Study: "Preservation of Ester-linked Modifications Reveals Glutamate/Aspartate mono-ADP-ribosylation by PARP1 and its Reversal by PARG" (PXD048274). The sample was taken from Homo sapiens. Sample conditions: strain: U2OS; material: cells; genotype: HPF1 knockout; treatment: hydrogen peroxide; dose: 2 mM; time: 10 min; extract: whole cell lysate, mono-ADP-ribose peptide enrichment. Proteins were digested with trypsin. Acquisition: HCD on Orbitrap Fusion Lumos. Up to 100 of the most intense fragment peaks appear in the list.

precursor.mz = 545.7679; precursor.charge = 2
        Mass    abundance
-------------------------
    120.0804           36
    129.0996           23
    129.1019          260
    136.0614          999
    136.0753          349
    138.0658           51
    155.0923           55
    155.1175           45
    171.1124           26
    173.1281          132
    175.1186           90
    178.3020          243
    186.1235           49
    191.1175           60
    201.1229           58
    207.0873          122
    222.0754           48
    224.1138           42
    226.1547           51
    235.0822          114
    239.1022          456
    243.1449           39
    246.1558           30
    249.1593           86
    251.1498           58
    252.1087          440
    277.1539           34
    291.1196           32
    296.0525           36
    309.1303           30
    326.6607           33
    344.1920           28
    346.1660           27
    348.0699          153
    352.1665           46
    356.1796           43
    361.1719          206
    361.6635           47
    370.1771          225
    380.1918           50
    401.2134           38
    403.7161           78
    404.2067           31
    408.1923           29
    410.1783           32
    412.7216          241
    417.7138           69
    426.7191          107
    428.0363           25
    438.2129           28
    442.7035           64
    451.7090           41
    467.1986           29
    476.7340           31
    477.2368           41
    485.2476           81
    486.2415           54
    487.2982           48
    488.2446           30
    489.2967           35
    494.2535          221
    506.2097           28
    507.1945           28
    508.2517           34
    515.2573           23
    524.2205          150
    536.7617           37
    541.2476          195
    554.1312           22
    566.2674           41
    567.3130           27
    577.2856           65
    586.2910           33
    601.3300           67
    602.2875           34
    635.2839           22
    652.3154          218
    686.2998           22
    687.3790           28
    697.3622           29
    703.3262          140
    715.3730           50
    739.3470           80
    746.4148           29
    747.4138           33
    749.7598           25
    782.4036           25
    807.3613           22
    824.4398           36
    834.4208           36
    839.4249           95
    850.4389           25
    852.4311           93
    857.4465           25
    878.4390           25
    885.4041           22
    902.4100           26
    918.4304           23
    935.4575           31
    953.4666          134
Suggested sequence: HNGTGGKSIYG (99%)
PTMs: none
Calculated monoisotopic mass: 1089.5203 Da
Share of listed intensity explained: 40%
Measured neutral mass: 1089.521 Da
Cleavage: one end was not made by the enzyme
Order not fixed by the main ion series: none
Annotation: 239.1022: y2; 252.1087: b2; 136.0753: Imm-Y; 370.1771: b8^2; 652.3154: b7; 361.1719: b8-18^2; 524.2205: b6; 953.4666: y10; 235.0822: b2-17; 426.7191: b9^2; 839.4249: y9; 852.4311: b9; 739.3470: b8; 417.7138: b9-18^2; 361.6635: b8-17^2; 224.1138: a2; 477.2368: y10^2; 243.1449: GGK internal; 536.7617: precursor-18^2; 834.4208: b9-18; 824.4398: a9; 508.2517: b10^2; 326.6607: b7^2; 291.1196: b3-18; 410.1783: b4; 935.4575: y10-18; 309.1303: b3; 467.1986: b5; 507.1945: b6-17; 506.2097: b6-18; 344.1920: TGGK internal; 567.3130: y5; 782.4036: y8; 635.2839: b7-17